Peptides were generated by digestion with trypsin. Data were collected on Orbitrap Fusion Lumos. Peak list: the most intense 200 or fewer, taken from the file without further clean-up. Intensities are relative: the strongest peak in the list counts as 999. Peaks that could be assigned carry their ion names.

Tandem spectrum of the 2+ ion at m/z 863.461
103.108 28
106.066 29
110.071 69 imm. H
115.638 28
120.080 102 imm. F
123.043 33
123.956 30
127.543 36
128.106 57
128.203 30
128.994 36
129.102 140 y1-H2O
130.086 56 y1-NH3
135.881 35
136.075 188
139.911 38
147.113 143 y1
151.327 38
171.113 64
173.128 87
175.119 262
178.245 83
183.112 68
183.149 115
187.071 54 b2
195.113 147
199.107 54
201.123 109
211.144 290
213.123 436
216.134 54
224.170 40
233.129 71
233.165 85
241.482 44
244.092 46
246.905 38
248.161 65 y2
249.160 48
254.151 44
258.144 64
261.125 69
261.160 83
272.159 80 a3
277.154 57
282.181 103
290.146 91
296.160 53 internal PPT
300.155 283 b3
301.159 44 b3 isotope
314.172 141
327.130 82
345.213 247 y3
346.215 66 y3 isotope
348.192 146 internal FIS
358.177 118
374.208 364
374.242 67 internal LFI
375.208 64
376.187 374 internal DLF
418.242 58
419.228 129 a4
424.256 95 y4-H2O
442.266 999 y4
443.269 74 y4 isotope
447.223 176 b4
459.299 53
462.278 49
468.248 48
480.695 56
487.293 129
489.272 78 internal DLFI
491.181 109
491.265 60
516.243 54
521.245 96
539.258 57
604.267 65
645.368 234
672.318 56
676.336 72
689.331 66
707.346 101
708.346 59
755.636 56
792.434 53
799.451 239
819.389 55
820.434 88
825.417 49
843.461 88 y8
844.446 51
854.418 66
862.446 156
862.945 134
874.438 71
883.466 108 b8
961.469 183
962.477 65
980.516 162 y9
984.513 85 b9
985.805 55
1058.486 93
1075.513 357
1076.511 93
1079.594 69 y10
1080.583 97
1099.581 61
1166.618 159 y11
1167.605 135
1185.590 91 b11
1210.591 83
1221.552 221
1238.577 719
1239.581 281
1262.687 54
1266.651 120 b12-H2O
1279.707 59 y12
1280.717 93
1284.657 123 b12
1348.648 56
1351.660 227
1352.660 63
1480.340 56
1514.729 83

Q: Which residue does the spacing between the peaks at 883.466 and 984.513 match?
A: gap=101.047; residue=threonine (T); residue mass=101.048

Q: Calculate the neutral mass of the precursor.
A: 1724.907 Da, where the mass equals 2 times (m/z − 1.00728).

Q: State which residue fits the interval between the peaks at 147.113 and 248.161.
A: Taking the difference yields 101.048, in agreement with threonine (T), residue mass 101.048.

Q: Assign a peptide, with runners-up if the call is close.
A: ADLFISVHTNSVPPTK 99%

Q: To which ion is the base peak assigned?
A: The ion y4 accounts for m/z 442.266: the last 4 residues (PPTK), charge 1+.

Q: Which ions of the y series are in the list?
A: y1, y2, y3, y4, y8, y9, y10, y11 and y12.

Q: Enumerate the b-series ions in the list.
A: b2, b3, b4, b8, b9, b11 and b12.